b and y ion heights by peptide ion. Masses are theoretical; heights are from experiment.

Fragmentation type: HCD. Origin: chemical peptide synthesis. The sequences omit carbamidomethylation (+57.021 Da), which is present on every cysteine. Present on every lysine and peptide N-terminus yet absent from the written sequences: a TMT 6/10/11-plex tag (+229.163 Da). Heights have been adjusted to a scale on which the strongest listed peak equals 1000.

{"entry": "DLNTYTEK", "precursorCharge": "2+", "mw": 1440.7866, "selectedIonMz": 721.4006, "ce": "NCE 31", "mzs": [345.197, 376.276, 458.281, 505.318, 572.324, 606.366, 673.372, 769.429, 836.435, 870.477, 937.483, 984.520, 1066.525, 1097.604], "intensities": [1000, 930, 660, 350, 600, 670, 510, 620, 420, 540, 330, 680, 520, 660], "annotation": ["b1+", "y1+", "b2+", "y2+", "b3+", "y3+", "b4+", "y4+", "b5+", "y5+", "b6+", "y6+", "b7+", "y7+"]}

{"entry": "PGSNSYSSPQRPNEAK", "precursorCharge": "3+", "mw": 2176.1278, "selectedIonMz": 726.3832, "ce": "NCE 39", "mzs": [376.276, 384.244, 447.313, 471.276, 472.280, 576.355, 584.835, 585.319, 628.351, 671.867, 672.351, 690.398, 695.849, 753.399, 787.451, 796.915, 835.415, 865.918, 897.453, 922.447, 925.963, 943.552, 1009.479, 1168.664, 1255.696, 1342.728, 1505.791, 1592.823, 1793.898, 1850.919], "intensities": [550, 190, 540, 150, 50, 180, 110, 400, 60, 50, 550, 210, 80, 100, 1000, 50, 280, 60, 70, 350, 40, 30, 340, 120, 70, 90, 40, 50, 60, 60], "annotation": ["y1+", "b2+", "y2+", "b3+", "y6++", "y3+", "y8++", "b4+", "y9++", "y10++", "b5+", "y4+", "b11++", "y11++", "y5+", "y12++", "b6+", "b14++", "y14++", "b7+", "y15++", "y6+", "b8+", "y8+", "y9+", "y10+", "y11+", "y12+", "y14+", "y15+"]}

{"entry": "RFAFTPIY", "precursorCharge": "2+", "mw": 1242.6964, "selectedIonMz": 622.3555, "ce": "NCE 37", "mzs": [182.081, 295.165, 376.226, 386.271, 392.218, 426.750, 475.276, 493.266, 531.819, 533.340, 604.377, 751.445, 852.493, 949.546, 1062.630], "intensities": [214, 143, 214, 143, 262, 571, 1000, 48, 500, 48, 167, 333, 690, 48, 119], "annotation": ["y1+", "y2+", "b4++", "b1+", "y3+", "b5++", "b6++", "y4+", "b7++", "b2+", "b3+", "b4+", "b5+", "b6+", "b7+"]}